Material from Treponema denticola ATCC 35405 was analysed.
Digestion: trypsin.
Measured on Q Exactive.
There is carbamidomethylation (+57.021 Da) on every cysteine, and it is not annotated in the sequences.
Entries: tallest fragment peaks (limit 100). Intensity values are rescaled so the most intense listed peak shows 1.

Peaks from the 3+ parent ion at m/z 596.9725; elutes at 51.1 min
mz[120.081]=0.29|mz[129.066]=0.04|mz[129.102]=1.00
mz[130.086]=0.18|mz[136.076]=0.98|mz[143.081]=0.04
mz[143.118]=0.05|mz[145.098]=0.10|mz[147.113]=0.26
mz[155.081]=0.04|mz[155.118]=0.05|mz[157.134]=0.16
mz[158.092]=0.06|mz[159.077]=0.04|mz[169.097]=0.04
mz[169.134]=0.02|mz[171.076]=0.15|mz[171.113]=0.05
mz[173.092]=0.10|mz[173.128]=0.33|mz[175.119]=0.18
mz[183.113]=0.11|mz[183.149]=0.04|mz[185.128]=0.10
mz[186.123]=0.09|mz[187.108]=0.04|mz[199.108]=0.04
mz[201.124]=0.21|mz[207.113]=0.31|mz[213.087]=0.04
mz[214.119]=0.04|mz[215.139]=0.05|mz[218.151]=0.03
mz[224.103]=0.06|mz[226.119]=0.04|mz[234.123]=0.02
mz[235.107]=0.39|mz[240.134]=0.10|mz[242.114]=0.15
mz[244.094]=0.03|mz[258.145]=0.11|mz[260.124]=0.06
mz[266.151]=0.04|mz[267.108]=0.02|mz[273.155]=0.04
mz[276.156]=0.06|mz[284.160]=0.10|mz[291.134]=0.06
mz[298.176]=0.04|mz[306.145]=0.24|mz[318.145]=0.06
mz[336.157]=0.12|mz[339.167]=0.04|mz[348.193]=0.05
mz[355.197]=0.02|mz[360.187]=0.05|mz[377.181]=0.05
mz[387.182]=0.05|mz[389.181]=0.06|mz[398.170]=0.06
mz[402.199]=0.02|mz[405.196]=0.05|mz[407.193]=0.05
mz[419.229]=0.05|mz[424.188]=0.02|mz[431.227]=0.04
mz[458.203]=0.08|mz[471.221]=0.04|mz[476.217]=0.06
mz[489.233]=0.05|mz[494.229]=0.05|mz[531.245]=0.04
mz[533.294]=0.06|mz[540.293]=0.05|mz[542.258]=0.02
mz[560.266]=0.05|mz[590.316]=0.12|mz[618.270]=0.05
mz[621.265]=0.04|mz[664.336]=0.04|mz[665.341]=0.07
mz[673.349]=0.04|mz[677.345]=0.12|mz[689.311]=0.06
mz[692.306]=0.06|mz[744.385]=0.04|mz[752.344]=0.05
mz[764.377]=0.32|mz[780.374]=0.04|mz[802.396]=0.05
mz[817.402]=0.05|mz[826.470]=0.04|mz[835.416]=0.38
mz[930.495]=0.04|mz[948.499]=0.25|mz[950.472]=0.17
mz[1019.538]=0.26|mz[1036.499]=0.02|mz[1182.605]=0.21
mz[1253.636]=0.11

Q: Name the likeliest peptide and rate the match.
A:
1) ISTAYAYALASSGKEEK	99%

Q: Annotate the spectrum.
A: 147.11 = y1, 276.16 = y2, 405.20 = y3, 533.29 = y4, 590.32 = y5, 677.35 = y6, 764.38 = y7, 835.42 = y8, 948.50 = y9, 1019.54 = y10, 1182.61 = y11, 1253.64 = y12, 201.12 = b2, 129.10 = y1-H2O, 130.09 = y1-NH3, 258.15 = y2-H2O, 817.40 = y8-H2O, 930.50 = y9-H2O, 183.11 = b2-H2O, 284.16 = b3-H2O, 355.20 = b4-H2O, 173.13 = a2, 145.10 = internal-TA-CO, 155.08 = internal-TA-H2O, 157.13 = internal-AL-CO, 159.08 = internal-AS, 173.09 = internal-TA, 185.13 = internal-AL, 186.12 = internal-GK, 207.11 = internal-AY-CO, 235.11 = internal-AY, 242.11 = internal-STA-H2O, 260.12 = internal-STA, 273.16 = internal-SGK, 306.15 = internal-AYA, 318.15 = internal-TAY-H2O, 336.16 = internal-TAY, 348.19 = internal-YAL, 360.19 = internal-SSGK, 398.17 = internal-YAY, 402.20 = internal-SGKE, 407.19 = internal-TAYA, 419.23 = internal-AYAL, 136.08 = Imm-Y

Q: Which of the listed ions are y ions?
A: y1, y2, y3, y4, y5, y6, y7, y8, y9, y10, y11 and y12.